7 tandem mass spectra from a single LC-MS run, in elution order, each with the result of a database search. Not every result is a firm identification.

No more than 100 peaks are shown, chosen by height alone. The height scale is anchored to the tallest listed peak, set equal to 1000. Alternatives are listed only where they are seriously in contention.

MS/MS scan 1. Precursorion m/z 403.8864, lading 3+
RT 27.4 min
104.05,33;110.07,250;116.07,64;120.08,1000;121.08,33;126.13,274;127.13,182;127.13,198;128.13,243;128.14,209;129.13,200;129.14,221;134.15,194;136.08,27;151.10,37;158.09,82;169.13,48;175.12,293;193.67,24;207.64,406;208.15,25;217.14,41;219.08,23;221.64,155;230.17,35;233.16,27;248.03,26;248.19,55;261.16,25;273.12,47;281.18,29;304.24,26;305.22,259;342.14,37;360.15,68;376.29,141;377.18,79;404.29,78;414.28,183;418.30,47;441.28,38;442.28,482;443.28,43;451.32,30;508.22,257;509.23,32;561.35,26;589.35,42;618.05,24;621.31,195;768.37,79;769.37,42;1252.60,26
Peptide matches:
* [TMTpro]-HFLMSDR	good, 85%
Elemental formula: C47[13C]7H85N13[15N]2O14S | Error: +6.4 ppm | Bonds covered: 5 of 6
Identified fragments: 175.12: y1; 377.18: y3; 508.22: y4; 621.31: y5; 768.37: y6; 442.28: b1; 221.64: b1++; 589.35: b2; 158.09: y1-NH3; 273.12: y2-NH3; 360.15: y3-NH3; 414.28: a1; 561.35: a2; 219.08: internal-MS; 233.16: internal-FL-CO; 261.16: internal-FL; 104.05: imm. M; 110.07: imm. H; 120.08: imm. F; 305.22: cleaved tag; 126.13: reporter; 127.13: reporter; 127.13: reporter; 128.13: reporter; 128.14: reporter; 129.13: reporter; 129.14: reporter; 134.15: reporter; 121.08: imm. F isotope; 443.28: b1 isotope; 509.23: y4 isotope; 769.37: y6 isotope

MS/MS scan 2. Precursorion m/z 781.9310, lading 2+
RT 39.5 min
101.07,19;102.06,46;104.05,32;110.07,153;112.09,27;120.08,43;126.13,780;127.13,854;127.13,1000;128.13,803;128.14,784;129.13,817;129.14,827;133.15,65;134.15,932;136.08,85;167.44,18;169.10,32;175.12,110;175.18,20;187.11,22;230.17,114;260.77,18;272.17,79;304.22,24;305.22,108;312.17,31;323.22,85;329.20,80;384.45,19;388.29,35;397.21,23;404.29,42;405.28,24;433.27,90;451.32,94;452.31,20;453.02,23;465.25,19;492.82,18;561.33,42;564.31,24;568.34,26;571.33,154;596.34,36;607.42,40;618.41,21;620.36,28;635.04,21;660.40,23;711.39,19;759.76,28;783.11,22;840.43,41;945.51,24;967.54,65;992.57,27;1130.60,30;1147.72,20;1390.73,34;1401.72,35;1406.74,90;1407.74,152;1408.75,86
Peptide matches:
* [TMTpro]-QYPALDLEGPR	good, 85%
Elemental formula: C64[13C]7H112N16[15N]2O21 | Error: +3.2 ppm | Bonds covered: 6 of 10
Identified fragments: 175.12: y1; 272.17: y2; 329.20: y3; 571.33: y5; 967.54: y9; 1130.60: y10; 433.27: b1; 596.34: b2; 992.57: b6; 312.17: y3-NH3; 568.34: a2; 397.21: internal-PALD; 101.07: imm. Q; 102.06: imm. E; 112.09: imm. R-NH3; 136.08: imm. Y; 305.22: cleaved tag; 126.13: reporter; 127.13: reporter; 127.13: reporter; 128.13: reporter; 128.14: reporter; 129.13: reporter; 129.14: reporter; 133.15: reporter; 134.15: reporter

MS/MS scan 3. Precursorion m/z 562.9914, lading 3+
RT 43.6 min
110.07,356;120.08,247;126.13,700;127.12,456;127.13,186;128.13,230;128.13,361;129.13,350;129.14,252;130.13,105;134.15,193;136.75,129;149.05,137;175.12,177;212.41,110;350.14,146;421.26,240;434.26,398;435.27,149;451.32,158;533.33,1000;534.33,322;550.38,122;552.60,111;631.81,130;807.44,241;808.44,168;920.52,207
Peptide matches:
* [TMTpro]-EVPHLTVADFVR	good, 90%
Elemental formula: C71[13C]7H124N18[15N]2O21 | Error: +5.8 ppm | Bonds covered: 6 of 11
Identified fragments: 175.12: y1; 421.26: y3; 807.44: y7; 920.52: y8; 434.26: b1; 533.33: b2; 110.07: imm. H; 120.08: imm. F; 126.13: reporter; 127.12: reporter; 127.13: reporter; 128.13: reporter; 128.13: reporter; 129.13: reporter; 129.14: reporter; 130.13: reporter; 134.15: reporter; 534.33: b2 isotope; 808.44: y7 isotope

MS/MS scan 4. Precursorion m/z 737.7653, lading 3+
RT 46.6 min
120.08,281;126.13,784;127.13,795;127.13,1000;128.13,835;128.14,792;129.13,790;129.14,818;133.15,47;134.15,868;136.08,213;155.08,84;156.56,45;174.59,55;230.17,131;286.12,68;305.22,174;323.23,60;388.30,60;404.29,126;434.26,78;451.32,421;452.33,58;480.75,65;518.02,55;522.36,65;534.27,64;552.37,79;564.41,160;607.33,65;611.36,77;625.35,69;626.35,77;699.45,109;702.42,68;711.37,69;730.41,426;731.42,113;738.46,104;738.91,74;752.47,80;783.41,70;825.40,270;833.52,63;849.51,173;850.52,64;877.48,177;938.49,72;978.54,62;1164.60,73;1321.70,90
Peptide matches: no reliable match

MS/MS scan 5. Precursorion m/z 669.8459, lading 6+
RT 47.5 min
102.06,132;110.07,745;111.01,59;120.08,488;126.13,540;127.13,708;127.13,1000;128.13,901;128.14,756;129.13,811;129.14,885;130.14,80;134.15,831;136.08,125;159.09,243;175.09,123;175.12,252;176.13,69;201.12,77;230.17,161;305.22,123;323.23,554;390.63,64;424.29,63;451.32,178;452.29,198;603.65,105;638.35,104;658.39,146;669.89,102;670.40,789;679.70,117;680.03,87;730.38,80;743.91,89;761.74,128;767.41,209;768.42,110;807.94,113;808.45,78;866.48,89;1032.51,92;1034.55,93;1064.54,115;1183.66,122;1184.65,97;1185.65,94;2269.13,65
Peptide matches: no peptide assigned

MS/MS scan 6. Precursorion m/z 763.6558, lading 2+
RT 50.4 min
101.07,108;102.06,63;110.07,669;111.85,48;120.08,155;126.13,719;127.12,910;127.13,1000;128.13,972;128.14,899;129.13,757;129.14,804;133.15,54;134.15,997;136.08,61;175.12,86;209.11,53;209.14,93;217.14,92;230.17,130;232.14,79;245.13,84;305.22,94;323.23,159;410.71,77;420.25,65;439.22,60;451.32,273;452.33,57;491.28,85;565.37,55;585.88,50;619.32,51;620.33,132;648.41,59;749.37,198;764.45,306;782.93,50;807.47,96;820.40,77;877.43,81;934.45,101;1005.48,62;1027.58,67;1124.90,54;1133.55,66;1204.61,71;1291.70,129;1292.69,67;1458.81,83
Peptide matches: not identified

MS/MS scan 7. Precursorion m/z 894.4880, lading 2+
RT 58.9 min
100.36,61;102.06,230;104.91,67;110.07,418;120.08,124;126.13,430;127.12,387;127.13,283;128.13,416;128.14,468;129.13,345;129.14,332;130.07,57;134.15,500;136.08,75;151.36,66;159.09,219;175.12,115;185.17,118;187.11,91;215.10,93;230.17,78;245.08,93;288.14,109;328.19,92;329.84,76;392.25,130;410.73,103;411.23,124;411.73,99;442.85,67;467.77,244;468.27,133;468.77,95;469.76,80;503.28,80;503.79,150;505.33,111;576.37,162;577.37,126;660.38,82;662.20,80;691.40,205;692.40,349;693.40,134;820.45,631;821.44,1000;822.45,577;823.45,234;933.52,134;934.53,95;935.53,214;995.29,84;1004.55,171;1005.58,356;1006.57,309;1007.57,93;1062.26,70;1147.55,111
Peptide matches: not identified

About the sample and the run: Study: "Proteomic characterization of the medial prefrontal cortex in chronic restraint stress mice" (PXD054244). Source organism: Mus musculus. Chronic restraint stress was used to model depression in mice, and proteins of the medial prefrontal cortex were compared between stressed and control mice by TMT-labelled quantitative proteomics. Differential proteins were analysed for functional enrichment, pointing to synaptic function, autophagy and Wnt2b/beta-catenin signalling. Medial prefrontal cortex lysed in SDS buffer with protease inhibitors, reduced with DTT, alkylated with iodoacetamide, acetone precipitated, digested, TMT labelled; LC-MS/MS on Orbitrap Fusion Lumos. Conditions of this sample: material: medial prefrontal cortex. The digest was prepared with trypsin. The data come from Orbitrap Fusion Lumos.